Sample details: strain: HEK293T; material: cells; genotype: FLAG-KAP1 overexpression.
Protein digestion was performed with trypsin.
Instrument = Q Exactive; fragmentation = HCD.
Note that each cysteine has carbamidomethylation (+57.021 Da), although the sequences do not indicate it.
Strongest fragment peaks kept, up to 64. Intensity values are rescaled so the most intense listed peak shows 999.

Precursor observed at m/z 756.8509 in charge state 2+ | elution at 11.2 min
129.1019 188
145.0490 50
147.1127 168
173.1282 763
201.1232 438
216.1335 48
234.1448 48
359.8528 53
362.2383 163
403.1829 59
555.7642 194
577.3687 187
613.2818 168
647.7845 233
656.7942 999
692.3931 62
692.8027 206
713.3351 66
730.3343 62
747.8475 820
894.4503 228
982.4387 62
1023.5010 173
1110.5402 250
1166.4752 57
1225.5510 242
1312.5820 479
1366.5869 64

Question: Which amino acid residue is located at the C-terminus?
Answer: It is lysine (K).

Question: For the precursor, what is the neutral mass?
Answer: Evaluating 2 × (m/z − 1.00728) gives 1511.687 Da.

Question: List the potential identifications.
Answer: SLSDSESDDSKSKK
Confidence in the match: 0.98

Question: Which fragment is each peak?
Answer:
m/z 129.1019: y1-H2O
m/z 147.1127: y1
m/z 173.1282: a2
m/z 201.1232: b2
m/z 216.1335: internal SK
m/z 362.2383: y3
m/z 403.1829: b4
m/z 555.7642: y10++
m/z 577.3687: y5
m/z 613.2818: y11++
m/z 647.7845: y12-H2O++
m/z 656.7942: y12++
m/z 692.3931: y6
m/z 713.3351: y13++
m/z 747.8475: precursor-H2O++
m/z 894.4503: y8
m/z 1023.5010: y9
m/z 1110.5402: y10
m/z 1225.5510: y11
m/z 1312.5820: y12
m/z 1366.5869: b13

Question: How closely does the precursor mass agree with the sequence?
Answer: Calculation gives m/z 756.8548, hence an error of -5.2 ppm.

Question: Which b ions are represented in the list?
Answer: b2, b4 and b13.

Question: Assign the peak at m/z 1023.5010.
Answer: The ion observed at m/z 1023.5010 is y9. It represents the last 9 residues (ESDDSKSKK), charge 1+.

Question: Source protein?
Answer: Chromobox protein homolog 3 (CBX3, Q13185), residues 93 to 106.